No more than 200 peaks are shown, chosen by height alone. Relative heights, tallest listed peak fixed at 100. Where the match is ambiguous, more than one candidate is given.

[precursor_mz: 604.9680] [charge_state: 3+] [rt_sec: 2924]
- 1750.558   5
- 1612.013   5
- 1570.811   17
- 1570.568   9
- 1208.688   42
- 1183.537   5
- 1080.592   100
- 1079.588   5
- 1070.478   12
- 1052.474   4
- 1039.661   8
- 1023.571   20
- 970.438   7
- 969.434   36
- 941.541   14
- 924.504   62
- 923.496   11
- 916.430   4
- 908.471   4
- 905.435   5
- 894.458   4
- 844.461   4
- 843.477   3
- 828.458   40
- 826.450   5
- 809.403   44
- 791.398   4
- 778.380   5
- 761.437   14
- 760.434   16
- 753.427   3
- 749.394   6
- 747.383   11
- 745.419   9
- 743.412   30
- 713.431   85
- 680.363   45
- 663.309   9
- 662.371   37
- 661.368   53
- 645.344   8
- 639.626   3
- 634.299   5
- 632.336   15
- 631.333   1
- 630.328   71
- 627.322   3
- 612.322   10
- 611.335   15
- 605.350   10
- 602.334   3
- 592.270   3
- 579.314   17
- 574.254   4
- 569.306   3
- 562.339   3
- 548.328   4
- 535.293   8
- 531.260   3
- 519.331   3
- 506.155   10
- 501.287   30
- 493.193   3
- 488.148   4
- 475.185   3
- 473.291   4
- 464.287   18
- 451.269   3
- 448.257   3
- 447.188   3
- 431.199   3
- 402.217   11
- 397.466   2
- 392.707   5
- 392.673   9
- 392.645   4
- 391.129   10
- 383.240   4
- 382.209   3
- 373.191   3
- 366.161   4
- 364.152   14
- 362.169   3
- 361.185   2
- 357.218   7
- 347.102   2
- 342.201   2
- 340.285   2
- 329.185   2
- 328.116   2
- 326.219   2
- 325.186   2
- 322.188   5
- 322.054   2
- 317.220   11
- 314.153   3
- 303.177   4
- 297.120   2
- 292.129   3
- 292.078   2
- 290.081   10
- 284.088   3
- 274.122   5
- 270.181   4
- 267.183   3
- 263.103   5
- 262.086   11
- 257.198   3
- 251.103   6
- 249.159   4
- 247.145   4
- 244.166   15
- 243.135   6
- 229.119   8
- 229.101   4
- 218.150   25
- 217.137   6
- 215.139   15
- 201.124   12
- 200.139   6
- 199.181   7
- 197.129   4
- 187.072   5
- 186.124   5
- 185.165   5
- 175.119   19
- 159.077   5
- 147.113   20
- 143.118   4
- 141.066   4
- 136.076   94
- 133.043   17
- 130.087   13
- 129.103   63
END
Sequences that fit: {"KAAMVELTC[Carbamidomethyl]ETDFVAK": "firm"}
Theoretical neutral mass: 1811.8798 Da
Bonds covered: 13 of 15
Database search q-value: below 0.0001
Protein: Elongation factor Ts (tsf, A0A0B7GS02)
Observed mass: 1811.882 Da
Order taken from the database: K1-A2, A3-M4
Ion assignments:
| m/z | ion |
|---|---|
| 129.103 | y1-H2O+ |
| 130.087 | y1-NH3+ |
| 133.043 | imm(C(cam)) |
| 147.113 | y1+ |
| 200.139 | b2+ |
| 201.124 | y2-NH3+ |
| 218.150 | y2+ |
| 274.122 | int(AAM) |
| 317.220 | y3+ |
| 342.201 | int(VEL) |
| 362.169 | int(DFV) |
| 364.152 | int(TDF) |
| 373.191 | int(AAMV) |
| 391.129 | int(TC[Carbamidomethyl]E) |
| 402.217 | b4+ |
| 431.199 | int(AMVE) |
| 464.287 | y4+ |
| 473.291 | a5+ |
| 493.193 | int(ETDF) |
| 501.287 | b5+ |
| 506.155 | int(C[Carbamidomethyl]ETD) |
| 579.314 | y5+ |
| 602.334 | a6+ |
| 612.322 | b6-H2O+ |
| 630.328 | b6+ |
| 631.333 | b6+ M+1 |
| 680.363 | y6+ |
| 743.412 | b7+ |
| 791.398 | y7-H2O+ |
| 809.403 | y7+ |
| 826.450 | b8-H2O+ |
| 844.461 | b8+ |
| 969.434 | y8+ |
| 970.438 | y8+ M+1 |
| 1052.474 | y9-H2O+ |
| 1070.478 | y9+ |
Probable co-eluting peptide: KGVYVPEFLR, charge 2, m/z 604.35; its peaks: y1+ 175.119, b2+ 186.124, b4+ 448.257, y5+ 661.368, y6+ 760.434, y7+ 923.496, y9+ 1079.588

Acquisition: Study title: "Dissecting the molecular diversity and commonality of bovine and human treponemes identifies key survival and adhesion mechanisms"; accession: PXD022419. Sample conditions: organism: Treponema phagedenis; material: cell pellet. Protease used: trypsin. The experiment used Q Exactive as its mass spectrometer.